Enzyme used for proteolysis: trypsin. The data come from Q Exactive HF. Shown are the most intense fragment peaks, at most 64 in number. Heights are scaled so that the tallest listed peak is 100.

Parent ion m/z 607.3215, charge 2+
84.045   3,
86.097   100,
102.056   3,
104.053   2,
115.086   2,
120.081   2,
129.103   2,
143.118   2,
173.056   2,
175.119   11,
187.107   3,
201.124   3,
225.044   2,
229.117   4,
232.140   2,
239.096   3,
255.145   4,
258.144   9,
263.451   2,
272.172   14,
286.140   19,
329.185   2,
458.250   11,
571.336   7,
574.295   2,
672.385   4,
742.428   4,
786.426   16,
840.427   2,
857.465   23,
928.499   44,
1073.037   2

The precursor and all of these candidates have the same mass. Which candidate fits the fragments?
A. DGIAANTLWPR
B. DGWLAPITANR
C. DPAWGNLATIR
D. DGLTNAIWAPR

It's A: DGIAANTLWPR.

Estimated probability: 99%
Assignments: imm(L/I) = 86.097, y8 = 928.499, y7 = 857.465, b3 = 286.140, y6 = 786.426, y2 = 272.172, y1 = 175.119, y3 = 458.250, a3 = 258.144, y4 = 571.336, y2-NH3 = 255.145, y5 = 672.385, NTL internal = 329.185, b2 = 173.056